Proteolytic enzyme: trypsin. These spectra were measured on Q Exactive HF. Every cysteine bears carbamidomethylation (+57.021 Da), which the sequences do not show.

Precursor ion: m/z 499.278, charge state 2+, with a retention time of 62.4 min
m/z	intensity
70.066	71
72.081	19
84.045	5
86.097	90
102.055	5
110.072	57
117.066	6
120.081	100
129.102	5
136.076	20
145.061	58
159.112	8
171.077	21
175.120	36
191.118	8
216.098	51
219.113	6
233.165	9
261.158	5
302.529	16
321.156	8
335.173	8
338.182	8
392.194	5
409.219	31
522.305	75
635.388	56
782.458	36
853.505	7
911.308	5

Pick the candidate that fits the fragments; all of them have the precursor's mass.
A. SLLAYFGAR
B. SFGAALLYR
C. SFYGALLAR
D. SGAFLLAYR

Answer D: SGAFLLAYR. The matched b and y ions number 1 for A, 3 for B, 1 for C and 9 for D.

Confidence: 0.99
Fragment assignments:
- 86.097: Imm-L/I
- 117.066: a2
- 120.081: Imm-F
- 136.076: Imm-Y
- 145.061: b2
- 175.120: y1
- 191.118: internal AF-CO
- 216.098: b3
- 219.113: internal AF
- 233.165: internal FL-CO
- 261.158: internal FL
- 321.156: y2-NH3
- 338.182: y2
- 392.194: y3-NH3
- 409.219: y3
- 522.305: y4
- 635.388: y5
- 782.458: y6
- 853.505: y7